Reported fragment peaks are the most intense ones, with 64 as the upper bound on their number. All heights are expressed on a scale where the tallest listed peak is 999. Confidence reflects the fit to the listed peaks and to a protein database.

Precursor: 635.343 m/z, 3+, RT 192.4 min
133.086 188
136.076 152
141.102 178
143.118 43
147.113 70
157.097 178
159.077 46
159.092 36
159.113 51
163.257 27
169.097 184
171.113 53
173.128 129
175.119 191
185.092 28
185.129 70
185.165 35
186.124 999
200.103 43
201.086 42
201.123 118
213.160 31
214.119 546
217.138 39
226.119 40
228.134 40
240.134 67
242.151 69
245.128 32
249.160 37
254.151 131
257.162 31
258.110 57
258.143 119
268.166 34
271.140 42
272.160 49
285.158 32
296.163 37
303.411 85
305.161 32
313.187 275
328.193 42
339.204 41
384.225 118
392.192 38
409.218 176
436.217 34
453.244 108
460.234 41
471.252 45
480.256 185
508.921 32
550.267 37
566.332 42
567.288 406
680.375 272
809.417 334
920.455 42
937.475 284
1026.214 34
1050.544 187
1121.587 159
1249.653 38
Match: NVVASLAQALQELSASFR (99%)
Chemical formula: C83H138N24O27 | Backbone bonds with an ion: 14 of 17 | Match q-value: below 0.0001 | Observed mass: 1903.007 Da | Stretches of unproven order: N1-V2, L6-A7, S16-F17
Explained peaks:
VA-CO internal	143.12
AS internal	159.08
VA internal	171.11
SL-CO internal	173.13
y1	175.12
LA internal	185.13
a2	186.12
AQ internal	200.10
SL internal	201.12
b2	214.12
VAS-H2O internal	240.13
LQ internal	242.15
ASL-H2O internal	254.15
QE internal	258.11
VAS internal	258.14
AQA internal	271.14
ASL internal	272.16
b3-NH3	296.16
y2-NH3	305.16
b3	313.19
b4	384.23
y3-NH3	392.19
y3	409.22
b5-H2O	453.24
y8-H2O^2+	460.23
b5	471.25
y4	480.26
y5-NH3	550.27
b6-H2O	566.33
y5	567.29
y6	680.38
y7	809.42
y8-NH3	920.46
y8	937.48
y9	1050.54
y10	1121.59
y11	1249.65

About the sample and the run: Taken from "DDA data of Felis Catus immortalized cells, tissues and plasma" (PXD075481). The sample analysed here came from Felis catus. The enzyme used for digestion was trypsin. Recorded with HCD fragmentation (instrument: Q Exactive HF).